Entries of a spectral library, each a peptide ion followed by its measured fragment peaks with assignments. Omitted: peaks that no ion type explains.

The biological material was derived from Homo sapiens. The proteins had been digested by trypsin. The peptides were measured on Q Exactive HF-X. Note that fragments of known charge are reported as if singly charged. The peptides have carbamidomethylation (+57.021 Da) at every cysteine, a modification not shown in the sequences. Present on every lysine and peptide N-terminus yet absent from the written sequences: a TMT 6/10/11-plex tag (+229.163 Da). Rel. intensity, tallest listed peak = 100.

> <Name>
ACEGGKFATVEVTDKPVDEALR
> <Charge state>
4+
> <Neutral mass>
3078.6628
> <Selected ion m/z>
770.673
|mz|I(rel)|Ion|
|-----|-----|-----|
|120.081|2|immonium F|
|158.093|1|y1-NH3|
|175.120|12|y1|
|230.171|18|whole tag|
|271.177|1|y2-NH3|
|273.213|1|a1|
|301.208|3|b1|
|359.241|4|y3|
|461.239|1|b2|
|488.284|12|y4|
|590.283|2|b3|
|669.416|1|int. DKPV|
|799.433|6|y7|
|953.499|1|b14-H2O²⁺|
|1061.584|4|b6|
|1156.693|25|y8|
|1180.658|2|b16-H2O²⁺|
|1208.656|3|b7|
|1251.699|2|a8|
|1271.720|1|y9|
|1279.691|5|b8|
|1352.744|1|a9|
|1362.728|1|b9-H2O|
|1372.768|2|y10|
|1380.740|5|b9|
|1451.815|2|a10|
|1471.836|3|y11|
|1479.809|4|b10|
|1600.879|2|y12|
|1608.851|9|b11|
|1699.949|1|y13|
|1707.921|3|b12|
|1800.994|2|y14|
|1872.037|1|y15|
|1923.996|12|b14|
|2281.257|6|b15|
|2490.407|3|y19|
|2592.404|12|b18|
|2721.449|6|b19|
|2779.481|3|y21|
|2792.486|4|b20|
|3079.683|100|precursor|
Chance of being right: 0.99